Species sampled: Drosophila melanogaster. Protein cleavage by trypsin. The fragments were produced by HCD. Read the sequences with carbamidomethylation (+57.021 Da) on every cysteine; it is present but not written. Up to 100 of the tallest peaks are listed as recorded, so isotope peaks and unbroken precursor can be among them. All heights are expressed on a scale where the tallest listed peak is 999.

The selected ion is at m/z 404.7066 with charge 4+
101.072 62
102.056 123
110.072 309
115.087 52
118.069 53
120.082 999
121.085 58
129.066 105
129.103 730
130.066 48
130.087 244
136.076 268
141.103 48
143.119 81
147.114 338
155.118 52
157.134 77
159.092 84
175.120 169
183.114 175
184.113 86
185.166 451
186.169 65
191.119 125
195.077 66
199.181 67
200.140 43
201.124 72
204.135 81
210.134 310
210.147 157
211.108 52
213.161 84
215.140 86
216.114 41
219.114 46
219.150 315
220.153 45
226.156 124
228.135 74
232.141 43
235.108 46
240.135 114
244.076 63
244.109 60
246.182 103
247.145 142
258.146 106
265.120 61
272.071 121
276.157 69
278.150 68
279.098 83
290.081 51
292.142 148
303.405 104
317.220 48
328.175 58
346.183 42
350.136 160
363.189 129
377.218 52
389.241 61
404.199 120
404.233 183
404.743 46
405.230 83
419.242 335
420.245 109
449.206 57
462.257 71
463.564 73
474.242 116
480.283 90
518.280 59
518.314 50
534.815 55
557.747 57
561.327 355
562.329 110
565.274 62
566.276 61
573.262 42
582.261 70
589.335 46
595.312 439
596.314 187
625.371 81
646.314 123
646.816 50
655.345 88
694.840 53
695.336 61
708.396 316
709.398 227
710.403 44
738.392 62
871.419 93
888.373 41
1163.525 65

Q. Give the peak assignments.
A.
mz,ion
147.114,y1 +K
276.157,y2 +E
389.241,y3 +L
518.280,y4 +E
655.345,y5 +H
328.175,y5(2+)
871.419,y7 +SE
1163.525,y9 +EY
582.261,y9(2+)
646.314,y10(2+) +K
694.840,y11(2+) +P
463.564,y11(3+)
228.135,b2 +IN
129.103,y1-H2O
130.087,y1-NH3
258.146,y2-H2O
573.262,y9-H2O(2+)
211.108,b2-NH3
200.140,a2
102.056,immonium E
110.072,immonium H
136.076,immonium Y
646.816,y10(2+) isotope
695.336,y11(2+) isotope

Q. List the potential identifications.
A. INPKEYSEHELEK
Assignment confidence: very strong
Probably mixed in: VFVVSEK/2 at m/z 404.24, with b2 247.145, y3 363.189, y4 462.257, y5 561.327, y6 708.396